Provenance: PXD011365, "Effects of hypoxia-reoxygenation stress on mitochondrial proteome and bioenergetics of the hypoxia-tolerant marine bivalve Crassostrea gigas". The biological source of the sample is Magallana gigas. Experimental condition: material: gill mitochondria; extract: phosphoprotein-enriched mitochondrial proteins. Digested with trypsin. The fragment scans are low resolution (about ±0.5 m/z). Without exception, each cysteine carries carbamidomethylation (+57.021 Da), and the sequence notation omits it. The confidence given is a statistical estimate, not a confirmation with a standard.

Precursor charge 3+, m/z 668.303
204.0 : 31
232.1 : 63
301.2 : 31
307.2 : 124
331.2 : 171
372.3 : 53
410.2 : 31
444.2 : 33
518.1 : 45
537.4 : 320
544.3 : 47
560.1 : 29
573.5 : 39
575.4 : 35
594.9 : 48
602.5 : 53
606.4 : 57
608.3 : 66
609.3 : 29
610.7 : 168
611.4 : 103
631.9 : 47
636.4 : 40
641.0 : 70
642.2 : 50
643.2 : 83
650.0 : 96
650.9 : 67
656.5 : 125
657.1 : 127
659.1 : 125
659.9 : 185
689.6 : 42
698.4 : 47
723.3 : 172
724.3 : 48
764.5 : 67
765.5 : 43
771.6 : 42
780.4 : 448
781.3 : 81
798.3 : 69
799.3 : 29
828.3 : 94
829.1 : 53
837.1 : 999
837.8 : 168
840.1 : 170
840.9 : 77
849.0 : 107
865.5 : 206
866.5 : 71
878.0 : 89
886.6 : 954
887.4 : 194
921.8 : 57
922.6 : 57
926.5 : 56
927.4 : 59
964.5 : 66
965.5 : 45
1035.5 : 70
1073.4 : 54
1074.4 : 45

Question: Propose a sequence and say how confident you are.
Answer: CAVLNEQTHNLDSVDCK
Estimated confidence: near certain
Could also be: none found

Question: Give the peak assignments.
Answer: y2 (307.2), y5 (608.3), y6 (723.3), y9^2 (544.3), y10^2 (594.9), y11^2 (659.1), y13^2 (780.4), y14^2 (837.1), y15^2 (886.6), b2 (232.1), b3 (331.2), b4 (444.2), b11^2 (641.0), b12^2 (698.4), b15^2 (849.0), y11-H2O^2 (650.0), b9-H2O (1035.5), b15-H2O^2 (840.1), a2 (204.0), y5 isotope (609.3), y6 isotope (724.3)

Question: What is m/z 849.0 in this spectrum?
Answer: The ion at m/z 849.0 is b15^2, corresponding to the first 15 residues (CAVLNEQTHNLDSVD), charge 2+.

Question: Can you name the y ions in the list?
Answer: y2, y5, y6, y9, y10, y11, y13, y14 and y15.

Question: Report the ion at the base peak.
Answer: The annotation at m/z 837.1 is y14^2, which stands for the last 14 residues (LNEQTHNLDSVDCK), charge 2+.